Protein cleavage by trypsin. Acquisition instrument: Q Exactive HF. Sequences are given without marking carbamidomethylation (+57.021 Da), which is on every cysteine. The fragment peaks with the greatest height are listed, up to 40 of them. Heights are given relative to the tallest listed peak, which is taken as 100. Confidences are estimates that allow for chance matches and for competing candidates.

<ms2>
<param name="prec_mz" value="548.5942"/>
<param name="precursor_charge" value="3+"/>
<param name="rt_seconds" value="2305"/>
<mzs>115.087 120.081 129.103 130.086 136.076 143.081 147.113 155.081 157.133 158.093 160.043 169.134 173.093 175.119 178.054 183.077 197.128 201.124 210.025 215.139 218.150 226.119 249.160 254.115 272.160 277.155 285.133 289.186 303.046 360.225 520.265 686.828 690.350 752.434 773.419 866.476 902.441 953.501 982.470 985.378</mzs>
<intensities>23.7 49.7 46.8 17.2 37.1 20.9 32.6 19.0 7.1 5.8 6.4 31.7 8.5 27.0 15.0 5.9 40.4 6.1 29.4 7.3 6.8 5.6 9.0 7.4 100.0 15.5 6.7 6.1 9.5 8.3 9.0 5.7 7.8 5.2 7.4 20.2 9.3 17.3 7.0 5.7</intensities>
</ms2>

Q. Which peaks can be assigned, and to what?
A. imm. F 120.08, y1-H2O 129.10, y1-NH3 130.09, y1 147.11, a2 173.09, b2-H2O 183.08, y2-NH3 201.12, y2 218.15, b3-H2O 254.12, y3-NH3 272.16, y3 289.19, y4 360.23, y10 2+ 520.27, y13 2+ 686.83, y8 773.42

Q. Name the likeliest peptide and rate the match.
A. EAAADFHEAENVAAAK (99%)

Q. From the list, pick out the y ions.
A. y1, y2, y3, y4, y8, y10 and y13.

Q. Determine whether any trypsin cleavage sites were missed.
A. None were missed.

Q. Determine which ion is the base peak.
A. mz=272.160; ion=y3-NH3; description=the last 3 residues (AAK), charge 1+ after loss of ammonia

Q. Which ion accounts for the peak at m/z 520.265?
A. The peak at m/z 520.265 comes from y10 2+, that is, the last 10 residues (HEAENVAAAK), charge 2+.